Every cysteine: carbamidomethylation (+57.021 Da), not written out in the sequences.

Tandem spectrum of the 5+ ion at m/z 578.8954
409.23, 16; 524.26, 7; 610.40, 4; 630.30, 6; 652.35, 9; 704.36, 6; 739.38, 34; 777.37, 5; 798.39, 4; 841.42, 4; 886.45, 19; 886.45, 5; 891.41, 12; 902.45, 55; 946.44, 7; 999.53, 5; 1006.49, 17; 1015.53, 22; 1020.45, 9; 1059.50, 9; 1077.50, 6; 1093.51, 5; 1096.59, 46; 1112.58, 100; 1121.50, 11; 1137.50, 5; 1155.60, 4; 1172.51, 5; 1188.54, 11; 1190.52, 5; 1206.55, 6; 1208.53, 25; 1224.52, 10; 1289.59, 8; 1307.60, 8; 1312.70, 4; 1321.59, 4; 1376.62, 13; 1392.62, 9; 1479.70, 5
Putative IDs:
#1 ASISTENFRPNFDVSIP(+15.99)LFSKDHPR (35%)
Interpreted peaks:
mz,ion
409.23,y3
524.26,y4
652.35,y5
704.36,internal P(+15.99)LFSKD
739.38,y6
886.45,y7
999.53,y8
1006.49,b9
1112.58,y9
1312.70,y11

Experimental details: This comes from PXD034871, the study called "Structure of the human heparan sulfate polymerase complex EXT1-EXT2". Organism: Homo sapiens. Sample details: strain: FreeStyle 293-F; material: purified recombinant protein complex (EXT1-EXT2); genotype: co-expression of N-terminally truncated EXT1 and EXT2 (His-tagged, secreted); extract: in-gel trypsin digest. Cleaved with trypsin. Data acquired on Q Exactive.